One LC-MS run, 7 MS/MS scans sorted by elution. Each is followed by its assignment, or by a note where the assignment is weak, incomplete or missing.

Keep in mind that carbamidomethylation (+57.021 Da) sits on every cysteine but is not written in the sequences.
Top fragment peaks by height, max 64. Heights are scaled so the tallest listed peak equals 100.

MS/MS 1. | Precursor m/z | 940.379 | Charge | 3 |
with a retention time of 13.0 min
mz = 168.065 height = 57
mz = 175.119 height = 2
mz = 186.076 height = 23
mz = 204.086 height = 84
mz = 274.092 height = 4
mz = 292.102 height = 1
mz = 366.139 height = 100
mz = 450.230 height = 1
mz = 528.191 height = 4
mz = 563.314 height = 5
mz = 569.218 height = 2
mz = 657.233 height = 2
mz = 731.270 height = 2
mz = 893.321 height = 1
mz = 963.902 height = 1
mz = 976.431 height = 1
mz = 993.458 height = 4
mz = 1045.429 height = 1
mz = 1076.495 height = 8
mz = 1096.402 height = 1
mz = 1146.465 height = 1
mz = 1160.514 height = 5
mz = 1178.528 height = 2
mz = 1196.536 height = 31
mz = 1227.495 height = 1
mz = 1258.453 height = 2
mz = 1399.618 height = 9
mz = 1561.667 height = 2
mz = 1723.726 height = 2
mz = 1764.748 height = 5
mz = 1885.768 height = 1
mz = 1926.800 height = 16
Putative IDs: {"NNSDISSTR plus an N-glycan near 1826 Da; its composition is open": "90%"}
Peaks accounted for:
- oxonium HexHexNAc, 366.139
- oxonium HexNAc, 204.086
- oxonium HexNAc-2H2O, 168.065
- Y1, 1196.536
- oxonium HexNAc-H2O, 186.076
- Y2, 1399.618
- y5, 563.314
- Y0, 993.458
- oxonium Hex2HexNAc, 528.191
- Y3, 1561.667
- Y4, 1723.726
- y1, 175.119
- Y5, 1885.768
- y4, 450.230

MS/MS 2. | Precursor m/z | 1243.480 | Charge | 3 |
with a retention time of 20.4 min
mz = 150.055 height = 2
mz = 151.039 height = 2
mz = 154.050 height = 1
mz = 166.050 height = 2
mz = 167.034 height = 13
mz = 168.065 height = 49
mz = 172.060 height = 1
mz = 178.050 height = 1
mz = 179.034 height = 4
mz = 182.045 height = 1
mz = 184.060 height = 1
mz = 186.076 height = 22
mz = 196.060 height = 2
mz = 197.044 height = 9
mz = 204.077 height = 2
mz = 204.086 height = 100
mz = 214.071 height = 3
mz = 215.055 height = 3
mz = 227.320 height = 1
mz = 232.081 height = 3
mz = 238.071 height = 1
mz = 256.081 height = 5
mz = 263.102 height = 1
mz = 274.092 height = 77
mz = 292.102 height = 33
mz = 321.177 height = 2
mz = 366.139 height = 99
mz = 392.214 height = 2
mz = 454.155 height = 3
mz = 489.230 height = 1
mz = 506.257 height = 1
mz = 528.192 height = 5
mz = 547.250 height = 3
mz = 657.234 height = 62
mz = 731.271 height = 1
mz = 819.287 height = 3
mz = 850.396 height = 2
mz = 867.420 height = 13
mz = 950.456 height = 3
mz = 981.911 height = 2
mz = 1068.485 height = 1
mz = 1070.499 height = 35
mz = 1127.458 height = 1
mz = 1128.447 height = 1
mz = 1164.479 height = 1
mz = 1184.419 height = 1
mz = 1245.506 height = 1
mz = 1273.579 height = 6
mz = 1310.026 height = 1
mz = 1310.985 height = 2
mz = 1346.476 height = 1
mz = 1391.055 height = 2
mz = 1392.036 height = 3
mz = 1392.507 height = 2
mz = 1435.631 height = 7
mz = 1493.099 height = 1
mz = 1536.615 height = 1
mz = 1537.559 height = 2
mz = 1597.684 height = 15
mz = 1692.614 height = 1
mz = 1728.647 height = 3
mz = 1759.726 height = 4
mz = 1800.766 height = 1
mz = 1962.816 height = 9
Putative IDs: {"DFVN(+2861.00)ASSK": "90%"}
Intensity explained: 82%
Order taken from the database: D1-F2, S6-K8
Peaks accounted for:
- oxonium HexNAc, 204.086
- oxonium HexHexNAc, 366.139
- oxonium NeuAc-H2O, 274.092
- oxonium HexHexNAcNeuAc, 657.234
- oxonium HexNAc-2H2O, 168.065
- Y1, 1070.499
- oxonium NeuAc, 292.102
- oxonium HexNAc-H2O, 186.076
- Y4, 1597.684
- Y0, 867.420
- Y3, 1435.631
- Y2, 1273.579
- oxonium Hex2HexNAc, 528.192
- Y5, 1759.726
- b5, 547.250
- y3, 321.177
- y4, 392.214
- y5, 506.257
- y5-NH3, 489.230
- b2, 263.102

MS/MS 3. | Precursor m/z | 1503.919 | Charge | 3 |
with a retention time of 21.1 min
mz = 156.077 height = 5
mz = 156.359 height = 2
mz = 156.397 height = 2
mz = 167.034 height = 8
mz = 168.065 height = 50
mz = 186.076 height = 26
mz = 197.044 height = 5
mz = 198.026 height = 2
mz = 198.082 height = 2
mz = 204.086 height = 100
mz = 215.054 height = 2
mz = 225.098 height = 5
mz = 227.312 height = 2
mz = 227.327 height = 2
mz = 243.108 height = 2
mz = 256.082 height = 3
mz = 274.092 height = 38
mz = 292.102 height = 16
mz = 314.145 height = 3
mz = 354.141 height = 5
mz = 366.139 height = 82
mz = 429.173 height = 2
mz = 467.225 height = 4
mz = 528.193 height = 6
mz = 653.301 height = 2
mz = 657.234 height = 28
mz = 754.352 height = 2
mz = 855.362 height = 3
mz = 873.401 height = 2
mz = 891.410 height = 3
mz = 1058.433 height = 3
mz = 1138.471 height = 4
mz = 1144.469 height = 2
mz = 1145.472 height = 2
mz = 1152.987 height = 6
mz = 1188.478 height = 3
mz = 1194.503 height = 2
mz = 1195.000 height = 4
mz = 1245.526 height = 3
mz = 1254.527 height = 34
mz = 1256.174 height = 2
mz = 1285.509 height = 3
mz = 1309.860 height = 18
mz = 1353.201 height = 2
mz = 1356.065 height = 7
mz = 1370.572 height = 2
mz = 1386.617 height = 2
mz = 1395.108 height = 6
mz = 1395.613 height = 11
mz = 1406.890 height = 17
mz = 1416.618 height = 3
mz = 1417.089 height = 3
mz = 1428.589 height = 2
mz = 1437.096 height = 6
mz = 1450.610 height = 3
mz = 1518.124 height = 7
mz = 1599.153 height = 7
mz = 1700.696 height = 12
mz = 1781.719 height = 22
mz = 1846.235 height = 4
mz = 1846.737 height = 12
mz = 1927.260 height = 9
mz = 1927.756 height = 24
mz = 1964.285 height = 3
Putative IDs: {"SHEIWTHSCPQSPGN(+2204.77)GTDASH": "90%"}
Intensity explained: 69%
Order taken from the database: S1-H2, S8-C9, P10-S12, P13-T17
Peaks accounted for:
- oxonium HexNAc, 204.086
- oxonium HexHexNAc, 366.139
- oxonium HexNAc-2H2O, 168.065
- oxonium NeuAc-H2O, 274.092
- Y1(2+), 1254.527
- oxonium HexHexNAcNeuAc, 657.234
- oxonium HexNAc-H2O, 186.076
- oxonium NeuAc, 292.102
- Y4(2+), 1518.124
- Y5(2+), 1599.153
- Y2(2+), 1356.065
- oxonium Hex2HexNAc, 528.193
- Y0(2+), 1152.987
- Y3(2+), 1437.096
- y1, 156.077
- b2, 225.098
- b3, 354.141
- b4, 467.225
- b9, 1138.471
- y9, 855.362
- b7, 891.410
- b12, 1450.610
- y3, 314.145
- y2, 243.108
- b6, 754.352
- b7-H2O, 873.401
- b5, 653.301
- y4, 429.173

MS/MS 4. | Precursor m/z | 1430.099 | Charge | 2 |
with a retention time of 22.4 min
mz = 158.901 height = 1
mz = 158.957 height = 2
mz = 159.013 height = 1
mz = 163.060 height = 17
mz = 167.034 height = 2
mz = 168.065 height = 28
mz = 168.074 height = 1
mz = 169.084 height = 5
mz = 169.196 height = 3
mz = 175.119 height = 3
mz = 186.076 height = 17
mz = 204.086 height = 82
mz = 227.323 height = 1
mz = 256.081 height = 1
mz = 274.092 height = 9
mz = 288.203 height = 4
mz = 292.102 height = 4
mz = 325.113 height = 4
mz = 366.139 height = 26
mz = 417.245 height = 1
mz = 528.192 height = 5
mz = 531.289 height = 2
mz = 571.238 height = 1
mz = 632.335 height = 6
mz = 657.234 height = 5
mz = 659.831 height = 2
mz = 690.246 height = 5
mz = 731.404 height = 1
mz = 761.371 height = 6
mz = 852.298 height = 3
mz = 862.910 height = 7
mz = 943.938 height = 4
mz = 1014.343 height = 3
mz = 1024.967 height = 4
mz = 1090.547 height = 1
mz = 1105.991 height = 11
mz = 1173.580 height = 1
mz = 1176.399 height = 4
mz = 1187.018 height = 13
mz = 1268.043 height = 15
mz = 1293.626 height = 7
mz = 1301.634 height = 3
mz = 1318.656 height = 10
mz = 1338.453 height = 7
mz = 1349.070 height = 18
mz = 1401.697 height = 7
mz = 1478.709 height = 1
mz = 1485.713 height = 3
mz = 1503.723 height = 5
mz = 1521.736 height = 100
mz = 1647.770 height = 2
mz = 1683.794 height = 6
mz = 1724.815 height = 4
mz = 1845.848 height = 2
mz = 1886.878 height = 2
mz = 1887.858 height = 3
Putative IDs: {"IDSTGNVTNELR, glycosylated (about 1541 Da of glycan, composition uncertain)": "90%"}
Peaks accounted for:
- Y1, 1521.736
- oxonium HexNAc, 204.086
- oxonium HexNAc-2H2O, 168.065
- oxonium HexHexNAc, 366.139
- oxonium HexNAc-H2O, 186.076
- Y5(2+), 1105.991
- Y0, 1318.656
- Y2(2+), 862.910
- Y1(2+), 761.371
- y5, 632.335
- oxonium Hex2HexNAc, 528.192
- Y2, 1724.815
- Y4(2+), 1024.967
- Y3(2+), 943.938
- y2, 288.203
- y1, 175.119
- Y3, 1886.878
- Y0(2+), 659.831
- y4, 531.289
- y10, 1090.547
- y3, 417.245
- y6, 731.404
- b6-NH3, 571.238

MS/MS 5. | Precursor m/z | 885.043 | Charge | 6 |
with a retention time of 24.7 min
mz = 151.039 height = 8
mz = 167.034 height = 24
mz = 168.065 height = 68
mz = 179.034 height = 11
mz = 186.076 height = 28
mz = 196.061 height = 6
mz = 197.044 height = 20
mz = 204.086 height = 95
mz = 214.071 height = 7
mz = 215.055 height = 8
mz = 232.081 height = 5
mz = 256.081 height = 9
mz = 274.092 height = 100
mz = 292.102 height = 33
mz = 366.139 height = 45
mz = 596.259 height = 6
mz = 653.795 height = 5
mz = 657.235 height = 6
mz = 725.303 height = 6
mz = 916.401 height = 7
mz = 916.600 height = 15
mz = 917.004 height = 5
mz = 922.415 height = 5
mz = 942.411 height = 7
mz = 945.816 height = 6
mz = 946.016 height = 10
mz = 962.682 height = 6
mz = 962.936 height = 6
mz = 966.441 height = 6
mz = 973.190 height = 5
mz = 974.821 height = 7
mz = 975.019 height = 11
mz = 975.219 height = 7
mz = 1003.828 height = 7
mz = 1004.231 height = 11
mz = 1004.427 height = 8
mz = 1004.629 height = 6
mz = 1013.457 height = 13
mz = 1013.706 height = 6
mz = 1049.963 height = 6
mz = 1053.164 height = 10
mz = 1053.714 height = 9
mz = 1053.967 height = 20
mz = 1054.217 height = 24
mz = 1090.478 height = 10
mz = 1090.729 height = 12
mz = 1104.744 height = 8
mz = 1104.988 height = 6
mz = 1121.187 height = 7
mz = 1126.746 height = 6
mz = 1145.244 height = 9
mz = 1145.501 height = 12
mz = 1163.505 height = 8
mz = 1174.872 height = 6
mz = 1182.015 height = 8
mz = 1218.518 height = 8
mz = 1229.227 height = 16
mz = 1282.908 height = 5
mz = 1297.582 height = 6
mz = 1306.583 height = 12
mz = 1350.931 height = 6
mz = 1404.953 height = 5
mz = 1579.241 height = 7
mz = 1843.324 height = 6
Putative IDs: no confident match

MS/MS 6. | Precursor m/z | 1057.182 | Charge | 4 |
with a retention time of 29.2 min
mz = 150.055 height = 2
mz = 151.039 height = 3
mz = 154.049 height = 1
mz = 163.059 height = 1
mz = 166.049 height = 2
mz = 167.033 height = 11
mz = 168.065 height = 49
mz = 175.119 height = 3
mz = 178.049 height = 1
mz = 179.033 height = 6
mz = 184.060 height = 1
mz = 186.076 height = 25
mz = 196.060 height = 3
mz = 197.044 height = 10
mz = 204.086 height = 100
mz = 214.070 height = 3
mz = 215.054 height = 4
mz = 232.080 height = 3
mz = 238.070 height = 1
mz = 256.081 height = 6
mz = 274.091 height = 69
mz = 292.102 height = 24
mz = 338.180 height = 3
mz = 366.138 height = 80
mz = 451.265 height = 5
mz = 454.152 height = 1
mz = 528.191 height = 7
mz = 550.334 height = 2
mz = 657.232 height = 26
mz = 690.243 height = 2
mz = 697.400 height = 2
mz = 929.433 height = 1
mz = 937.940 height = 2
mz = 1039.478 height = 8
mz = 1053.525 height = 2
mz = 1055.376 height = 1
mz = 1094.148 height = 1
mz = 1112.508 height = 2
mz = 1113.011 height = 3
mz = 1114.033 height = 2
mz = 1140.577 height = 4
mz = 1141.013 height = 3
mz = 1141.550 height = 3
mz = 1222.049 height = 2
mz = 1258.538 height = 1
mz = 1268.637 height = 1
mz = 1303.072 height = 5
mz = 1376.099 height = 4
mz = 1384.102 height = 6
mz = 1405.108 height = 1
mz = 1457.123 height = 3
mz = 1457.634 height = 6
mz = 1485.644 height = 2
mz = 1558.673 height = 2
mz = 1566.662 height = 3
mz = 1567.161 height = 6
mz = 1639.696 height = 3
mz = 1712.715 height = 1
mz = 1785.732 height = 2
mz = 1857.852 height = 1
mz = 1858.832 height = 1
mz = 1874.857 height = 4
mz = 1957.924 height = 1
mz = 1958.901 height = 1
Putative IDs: {"YNSQN(+2350.83)QSNNQFVLYR": "90%"}
Intensity explained: 80%
Order taken from the database: Y1-N5, S7-Q10
Peaks accounted for:
- oxonium HexNAc, 204.086
- oxonium HexHexNAc, 366.138
- oxonium NeuAc-H2O, 274.091
- oxonium HexNAc-2H2O, 168.065
- oxonium HexHexNAcNeuAc, 657.232
- oxonium HexNAc-H2O, 186.076
- oxonium NeuAc, 292.102
- Y1(2+), 1039.478
- oxonium Hex2HexNAc, 528.191
- Y5(2+), 1384.102
- Y4(2+), 1303.072
- y3, 451.265
- Y0, 1874.857
- y9, 1140.577
- y1, 175.119
- Y1+Fuc(2+) 13C, 1113.011
- y2, 338.180
- Y2(2+), 1141.013
- Y3(2+), 1222.049
- y5, 697.400
- y4, 550.334
- Y0(2+), 937.940
- Y1+Fuc(2+), 1112.508
- y10, 1268.637

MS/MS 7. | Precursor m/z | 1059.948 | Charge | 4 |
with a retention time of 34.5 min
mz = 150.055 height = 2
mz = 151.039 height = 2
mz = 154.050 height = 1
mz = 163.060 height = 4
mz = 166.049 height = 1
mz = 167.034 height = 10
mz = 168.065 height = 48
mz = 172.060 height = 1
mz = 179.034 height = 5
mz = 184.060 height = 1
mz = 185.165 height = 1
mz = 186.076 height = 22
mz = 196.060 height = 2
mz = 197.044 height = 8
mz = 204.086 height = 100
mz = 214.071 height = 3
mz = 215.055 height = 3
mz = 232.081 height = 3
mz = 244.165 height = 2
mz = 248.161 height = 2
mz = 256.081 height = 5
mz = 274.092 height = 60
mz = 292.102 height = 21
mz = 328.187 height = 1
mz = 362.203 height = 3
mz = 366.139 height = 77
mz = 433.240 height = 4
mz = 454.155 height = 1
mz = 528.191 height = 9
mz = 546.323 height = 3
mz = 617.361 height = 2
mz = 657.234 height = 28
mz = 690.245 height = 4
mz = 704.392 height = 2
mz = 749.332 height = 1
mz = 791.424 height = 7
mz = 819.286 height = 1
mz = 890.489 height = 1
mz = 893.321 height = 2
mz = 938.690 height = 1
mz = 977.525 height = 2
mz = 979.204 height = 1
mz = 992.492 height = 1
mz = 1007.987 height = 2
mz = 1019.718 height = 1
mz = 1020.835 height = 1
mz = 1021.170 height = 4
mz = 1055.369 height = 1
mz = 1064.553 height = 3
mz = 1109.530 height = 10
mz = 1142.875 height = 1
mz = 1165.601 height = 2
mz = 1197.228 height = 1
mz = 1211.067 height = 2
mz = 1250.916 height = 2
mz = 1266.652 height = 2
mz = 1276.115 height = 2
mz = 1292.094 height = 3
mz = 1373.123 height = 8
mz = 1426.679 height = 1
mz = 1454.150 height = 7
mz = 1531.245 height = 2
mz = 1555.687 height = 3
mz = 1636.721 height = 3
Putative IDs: {"VIDFNCTTSSVSSALANTK carrying about 2222 Da of N-glycan of unsettled composition": "90%"}
Peaks accounted for:
- oxonium HexNAc, 204.086
- oxonium HexHexNAc, 366.139
- oxonium NeuAc-H2O, 274.092
- oxonium HexNAc-2H2O, 168.065
- oxonium HexHexNAcNeuAc, 657.234
- oxonium HexNAc-H2O, 186.076
- oxonium NeuAc, 292.102
- Y1(2+), 1109.530
- oxonium Hex2HexNAc, 528.191
- Y4(2+), 1373.123
- Y5(2+), 1454.150
- y8, 791.424
- y4, 433.240
- Y3(2+), 1292.094
- y3, 362.203
- y11, 1064.553
- y5, 546.323
- y12, 1165.601
- y7, 704.392
- Y2(2+), 1211.067
- y10, 977.525
- y13, 1266.652
- Y0(2+), 1007.987
- y6, 617.361
- y2, 248.161
- b3, 328.187
- y14, 1426.679
- y9, 890.489
- b6, 749.332
- a2, 185.165

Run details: Sample conditions: material: plasma. Proteolysis: trypsin. The data were collected using HCD fragmentation.